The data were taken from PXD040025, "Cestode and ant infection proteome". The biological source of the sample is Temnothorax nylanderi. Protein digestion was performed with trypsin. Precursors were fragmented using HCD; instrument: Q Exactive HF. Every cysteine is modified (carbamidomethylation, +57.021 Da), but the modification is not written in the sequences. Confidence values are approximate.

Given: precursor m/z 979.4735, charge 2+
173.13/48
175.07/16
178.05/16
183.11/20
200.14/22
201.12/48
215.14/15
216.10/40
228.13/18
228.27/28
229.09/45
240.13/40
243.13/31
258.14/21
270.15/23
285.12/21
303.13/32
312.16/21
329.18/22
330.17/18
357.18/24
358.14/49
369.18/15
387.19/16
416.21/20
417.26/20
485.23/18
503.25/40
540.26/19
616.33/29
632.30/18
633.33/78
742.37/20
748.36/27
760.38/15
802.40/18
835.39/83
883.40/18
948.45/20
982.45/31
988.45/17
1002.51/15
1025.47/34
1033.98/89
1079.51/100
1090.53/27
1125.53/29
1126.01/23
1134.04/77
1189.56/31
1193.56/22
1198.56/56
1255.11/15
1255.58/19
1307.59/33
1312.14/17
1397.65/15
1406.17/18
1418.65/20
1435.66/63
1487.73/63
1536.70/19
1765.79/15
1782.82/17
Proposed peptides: {"NNELPSAADLYYAYRPT": "40%"}
Peak annotations: y13 = 1487.73, b2 = 229.09, b3 = 358.14, b10 = 1025.47